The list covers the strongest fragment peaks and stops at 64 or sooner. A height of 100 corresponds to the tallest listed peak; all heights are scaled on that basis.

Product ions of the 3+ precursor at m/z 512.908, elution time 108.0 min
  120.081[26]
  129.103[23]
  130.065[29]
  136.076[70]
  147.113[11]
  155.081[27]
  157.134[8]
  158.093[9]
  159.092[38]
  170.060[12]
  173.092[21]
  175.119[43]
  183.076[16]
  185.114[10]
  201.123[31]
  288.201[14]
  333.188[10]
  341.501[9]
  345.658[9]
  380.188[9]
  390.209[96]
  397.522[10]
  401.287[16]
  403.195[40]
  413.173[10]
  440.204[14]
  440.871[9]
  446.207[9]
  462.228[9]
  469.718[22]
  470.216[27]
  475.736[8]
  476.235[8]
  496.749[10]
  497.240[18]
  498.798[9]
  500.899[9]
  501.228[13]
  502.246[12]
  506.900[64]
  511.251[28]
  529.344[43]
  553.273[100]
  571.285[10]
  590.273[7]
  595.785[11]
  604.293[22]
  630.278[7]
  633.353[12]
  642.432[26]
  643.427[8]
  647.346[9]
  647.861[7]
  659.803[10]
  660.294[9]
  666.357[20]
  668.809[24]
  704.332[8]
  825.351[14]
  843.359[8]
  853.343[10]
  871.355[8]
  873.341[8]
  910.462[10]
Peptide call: unassigned
Observed mass: 1535.702 Da

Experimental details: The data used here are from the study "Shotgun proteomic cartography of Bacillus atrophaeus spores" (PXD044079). This one is from Bacillus atrophaeus ATCC 9372. Experimental condition: strain: ATCC 9372; material: spores; extract: SDS-PAGE single band, trypsin digest. The peptides come from proteins digested with trypsin. The instrument in this experiment was Q Exactive HF.